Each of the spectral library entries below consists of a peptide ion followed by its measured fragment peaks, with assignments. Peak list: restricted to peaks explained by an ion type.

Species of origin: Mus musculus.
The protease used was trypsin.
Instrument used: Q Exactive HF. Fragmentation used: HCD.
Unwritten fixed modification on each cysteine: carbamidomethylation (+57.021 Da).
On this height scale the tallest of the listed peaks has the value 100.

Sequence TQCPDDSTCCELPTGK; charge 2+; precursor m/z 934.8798
[129.103,9.9] = y1-H2O;[130.087,3.5] = y1-NH3;[133.043,35.4] = Imm-C(cam);[147.113,5.8] = y1;[171.113,3.6] = int(PT-CO);
[186.124,4.4] = y2-H2O;[199.108,4.0] = int(PT);[202.119,4.1] = a2;[204.135,27.0] = y2;[212.103,9.5] = b2-H2O;
[213.087,13.4] = b2-NH3;[230.114,99.6] = b2;[238.118,3.0] = int(PTG-H2O);[256.129,3.9] = int(PTG);[287.172,4.5] = y3-H2O;
[289.096,2.3] = int(QC);[290.081,3.9] = int(CE);[305.182,13.0] = y3;[328.115,13.2] = int(PDD);[362.149,5.0] = a3;
[372.135,2.7] = b3-H2O;[373.118,11.7] = b3-NH3;[384.225,15.1] = y4-H2O;[390.145,22.9] = b3;[402.235,100.0] = y4;
[403.165,3.9] = int(CEL);[415.146,4.3] = int(PDDS);[450.112,6.7] = int(CCE);[488.145,6.7] = int(CPDD);[497.309,3.5] = y5-H2O;
[515.320,16.2] = y5;[563.197,4.9] = int(CCEL);[644.360,2.5] = y6;[699.241,3.1] = b6-H2O;[804.391,3.9] = y7;
[964.422,4.7] = y8;[965.425,5.7] = y8 13C;[1065.473,3.0] = y9;[1152.502,3.8] = y10;[1479.606,7.7] = y13
P(correct): 0.99

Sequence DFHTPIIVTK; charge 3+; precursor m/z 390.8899
[110.072,37.6] = Imm-H;[120.081,22.5] = Imm-F;[129.103,64.9] = y1-H2O;[130.087,47.9] = y1-NH3;[147.113,69.6] = y1;
[173.129,12.2] = int(VT-CO);[183.149,9.7] = int(PI-CO);[185.165,22.8] = int(IV-CO);[201.124,13.2] = int(VT);[211.119,2.9] = int(HT-CO);
[211.145,3.7] = int(PI);[213.160,11.6] = int(IV);[221.104,3.8] = int(HT-H2O);[227.176,2.1] = int(II);[230.150,25.2] = y2-H2O;
[231.134,4.1] = y2-NH3;[235.108,14.2] = a2;[239.114,22.2] = int(HT);[248.161,100.0] = y2;[285.134,10.4] = int(FH);
[294.181,4.0] = int(TPI-H2O);[312.192,2.3] = int(TPI);[314.208,3.9] = int(IVT);[318.157,6.1] = int(HTP-H2O);[329.219,8.2] = y3-H2O;
[336.167,6.2] = int(HTP);[347.229,41.3] = y3;[368.172,2.3] = int(FHT-H2O);[382.152,21.5] = b3-H2O;[386.183,6.5] = int(FHT);
[400.162,34.3] = b3;[442.303,3.0] = y4-H2O;[460.314,32.2] = y4;[473.215,4.1] = a4;[483.200,7.8] = b4-H2O;
[501.210,36.4] = b4;[573.398,2.6] = y5;[580.253,3.9] = b5-H2O;[598.263,7.5] = b5;[693.336,5.9] = b6-H2O;
[711.349,8.1] = b6
P(correct): 0.99

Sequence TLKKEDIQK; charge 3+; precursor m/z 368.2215
[129.102,100.0] = y1-H2O;[130.086,24.1] = y1-NH3;[147.113,22.7] = y1;[187.144,54.4] = a2;[197.129,5.8] = b2-H2O;
[215.139,5.2] = b2;[257.161,7.6] = y2-H2O;[258.145,15.4] = y2-NH3;[275.171,6.1] = y2;[373.172,3.0] = int(KED);
[388.255,5.2] = y3;[436.250,2.6] = y7-NH3^2;[444.761,5.5] = y7^2;[486.257,3.3] = y4-NH3;[499.325,2.0] = int(LKKE);
[501.267,4.5] = int(KKED);[503.284,4.7] = y4;[614.316,2.6] = y5-H2O;[632.327,8.5] = y5;[715.402,2.2] = b6;
[742.412,2.9] = y6-H2O;[743.400,2.8] = y6-NH3;[760.421,12.8] = y6
P(correct): 0.99